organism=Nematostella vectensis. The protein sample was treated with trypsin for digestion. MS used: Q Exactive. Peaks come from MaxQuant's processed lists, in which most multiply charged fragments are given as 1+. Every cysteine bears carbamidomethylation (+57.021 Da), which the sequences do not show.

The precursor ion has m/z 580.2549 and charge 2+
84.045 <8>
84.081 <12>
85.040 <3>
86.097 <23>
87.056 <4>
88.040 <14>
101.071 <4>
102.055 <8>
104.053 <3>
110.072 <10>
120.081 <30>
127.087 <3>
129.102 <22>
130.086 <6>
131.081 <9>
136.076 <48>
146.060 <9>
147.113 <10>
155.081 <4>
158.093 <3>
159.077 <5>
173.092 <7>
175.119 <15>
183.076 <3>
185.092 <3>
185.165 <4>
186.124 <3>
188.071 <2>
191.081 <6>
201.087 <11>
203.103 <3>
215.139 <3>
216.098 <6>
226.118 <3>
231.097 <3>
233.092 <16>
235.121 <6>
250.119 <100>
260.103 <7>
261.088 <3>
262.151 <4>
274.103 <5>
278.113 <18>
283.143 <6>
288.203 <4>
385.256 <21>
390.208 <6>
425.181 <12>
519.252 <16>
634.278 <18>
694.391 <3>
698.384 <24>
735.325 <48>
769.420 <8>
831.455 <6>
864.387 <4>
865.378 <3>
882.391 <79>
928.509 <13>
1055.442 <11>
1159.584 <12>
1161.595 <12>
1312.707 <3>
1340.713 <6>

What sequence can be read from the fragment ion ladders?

With m/z 580.2549 and charge 2+, the precursor has a neutral mass of 1158.495 Da.

y series, C-terminal end first, starting from the mass of water plus a proton (19.018):
y1 175.119: +156.101 = R
y2 262.151: +87.032 = S
y3 390.208: +128.057 = Q
y4 519.252: +129.044 = E
y5 634.278: +115.026 = D
y6 735.325: +101.047 = T
y7 882.391: +147.066 = F
Going from the last y ion to the whole peptide (MH+): 277.11 = a gap (could be N + Y, in either order)

The b ladder begins at 1.007 (a proton) and is read from the N-terminus:
b2 278.113: +277.106 = a gap (could be N + Y, in either order)
b3 425.181: +147.068 = F

What the steps support is <gap 277.106>FTDEQSR; they leave the rest open.

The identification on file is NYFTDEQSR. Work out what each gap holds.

NY weighs 277.106, for the gap of 277.106.
Total: 1158.494 Da calculated, 1158.495 Da from the precursor.

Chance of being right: 99%
Fragment matches: 250.119: a2+, 882.391: y7+, 735.325: y6+, 136.076: imm. Y, 120.081: imm. F, 278.113: b2+, 634.278: y5+, 519.252: y4+, 175.119: y1+, 88.040: imm. D, 425.181: b3+, 102.055: imm. E, 84.045: imm. E-H2O, 260.103: b2-H2O+, 390.208: y3+, 216.098: QS internal, 864.387: y7-H2O+, 101.071: imm. Q, 87.056: a1+, 262.151: y2+, 261.088: b2-NH3+, 158.093: y1-NH3+